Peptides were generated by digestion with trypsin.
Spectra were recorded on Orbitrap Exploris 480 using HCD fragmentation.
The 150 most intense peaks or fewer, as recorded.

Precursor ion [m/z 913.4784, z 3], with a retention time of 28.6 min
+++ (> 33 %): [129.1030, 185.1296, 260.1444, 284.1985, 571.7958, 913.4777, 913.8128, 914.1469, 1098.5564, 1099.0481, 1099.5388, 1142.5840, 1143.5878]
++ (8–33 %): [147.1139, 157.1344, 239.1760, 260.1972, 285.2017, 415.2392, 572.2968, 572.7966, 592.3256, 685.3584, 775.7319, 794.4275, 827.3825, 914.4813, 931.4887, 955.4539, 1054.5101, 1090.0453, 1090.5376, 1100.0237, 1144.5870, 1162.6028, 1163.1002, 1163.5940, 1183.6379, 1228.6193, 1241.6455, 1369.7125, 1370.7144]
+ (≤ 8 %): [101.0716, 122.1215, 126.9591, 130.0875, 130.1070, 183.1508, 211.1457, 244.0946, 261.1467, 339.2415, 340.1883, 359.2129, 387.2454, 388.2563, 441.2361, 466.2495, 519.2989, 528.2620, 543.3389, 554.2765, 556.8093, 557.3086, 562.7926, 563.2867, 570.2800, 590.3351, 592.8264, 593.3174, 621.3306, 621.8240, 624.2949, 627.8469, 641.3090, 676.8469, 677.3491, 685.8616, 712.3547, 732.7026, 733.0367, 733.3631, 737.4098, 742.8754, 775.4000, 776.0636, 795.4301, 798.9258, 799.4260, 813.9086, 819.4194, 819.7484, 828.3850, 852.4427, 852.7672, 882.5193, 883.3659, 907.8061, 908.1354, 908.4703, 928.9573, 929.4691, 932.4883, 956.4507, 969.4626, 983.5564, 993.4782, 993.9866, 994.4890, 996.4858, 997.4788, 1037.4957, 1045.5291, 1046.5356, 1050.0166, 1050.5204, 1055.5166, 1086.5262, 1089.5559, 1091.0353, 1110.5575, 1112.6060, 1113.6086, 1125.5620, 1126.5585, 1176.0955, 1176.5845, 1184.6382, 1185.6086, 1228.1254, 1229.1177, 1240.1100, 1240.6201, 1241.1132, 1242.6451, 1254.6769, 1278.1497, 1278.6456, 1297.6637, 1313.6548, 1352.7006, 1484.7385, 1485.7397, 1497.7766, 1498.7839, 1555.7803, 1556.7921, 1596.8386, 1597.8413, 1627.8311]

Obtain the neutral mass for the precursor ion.
2737.413 Da, from (m/z − 1.00728) × 3.

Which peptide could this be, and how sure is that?
1) ALVMKPLETEAADQVPNHGFAMQLK: 99%

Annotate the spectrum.
1142.58 is y10 | 913.81 is prec^3 isotope | 1098.56 is y20^2 | 284.20 is b3 | 914.15 is prec^3 2nd isotope | 1143.59 is y10 isotope | 129.10 is y1-H2O | 913.48 is prec^3 | 571.80 is y10^2 | 260.14 is internal MK | 185.13 is b2 | 572.30 is y10^2 isotope | 914.48 is prec^3 3rd isotope | 1144.59 is y10 2nd isotope | 794.43 is y7 | 157.13 is a2 | 1369.71 is b13 | 1163.10 is y21^2 isotope | 1162.60 is y21^2 | 415.24 is b4 | 285.20 is b3 isotope | 1090.05 is y20-NH3^2 | 1370.71 is b13 isotope | 1228.62 is y22^2 isotope | 592.33 is b11^2 | 685.36 is b13^2 | 1163.59 is y21^2 2nd isotope | 260.20 is y2 | 147.11 is y1 | 1241.65 is y11 | 1090.54 is y20-NH3^2 isotope | 931.49 is y8 | 572.80 is y10^2 2nd isotope | 1183.64 is b11 | 1125.56 is y10-NH3 | 466.25 is y8^2 | 795.43 is y7 isotope | 563.29 is y10-NH3^2 | 590.34 is y5 | 1240.62 is b23^2 isotope | 1597.84 is b15 isotope | 1229.12 is y22^2 2nd isotope | 928.96 is y17^2 | 101.07 is imm Q | 908.14 is prec-NH3^3 isotope | 570.28 is internal PLETE | 1112.61 is b10 | 882.52 is b8 | 993.48 is y18^2 | 340.19 is internal PLE | 556.81 is b10^2 | 1484.74 is y13 | 685.86 is b13^2 isotope | 592.83 is b11^2 isotope | 676.85 is b13-NH3^2 | 1089.56 is y20-H2O^2 | 1228.13 is y22^2 | 1497.78 is b14 | 261.15 is internal MK isotope | 1485.74 is y13 isotope | 993.99 is y18^2 isotope | 1596.84 is b15 | 1045.53 is y9 | 519.30 is y4 | 1242.65 is y11 isotope | 557.31 is b10^2 isotope | 1091.04 is y20-NH3^2 2nd isotope | 1555.78 is y14 | 621.33 is y11^2 | 543.34 is b5 | 1126.56 is y10-NH3 isotope | 339.24 is internal KPL | 1050.52 is y19^2 isotope | 387.25 is a4 | 737.41 is y6 | 1556.79 is y14 isotope | 1240.11 is b23^2 | 907.81 is prec-NH3^3 | 1241.11 is b23^2 2nd isotope | 1113.61 is b10 isotope | 1498.78 is b14 isotope | 799.43 is b15^2 isotope | 388.26 is y3 | 1184.64 is b11 isotope | 908.47 is prec-NH3^3 2nd isotope | 624.29 is internal PNHGFA | 130.09 is y1-NH3 | 932.49 is y8 isotope | 441.24 is internal PLET | 983.56 is b9 | 1176.10 is b22^2 | 627.85 is b12^2 | 994.49 is y18^2 2nd isotope | 244.09 is internal DQ | 359.21 is internal VMK | 1110.56 is b21^2 | 742.88 is y13^2 | 1046.54 is y9 isotope | 677.35 is b13-NH3^2 isotope | 1254.68 is b12 | 211.15 is internal PL | 813.91 is y15^2 | 183.15 is internal PL-CO | 798.93 is b15^2 | 130.11 is y1-H2O isotope | 1352.70 is b13-NH3 | 1050.02 is y19^2

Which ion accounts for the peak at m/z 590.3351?
Ion y5 is the peak at m/z 590.3351: the last 5 residues (AMQLK), charge 1+.

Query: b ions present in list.
b2, b3, b4, b5, b8, b9, b10, b11, b12, b13, b14, b15, b21, b22 and b23.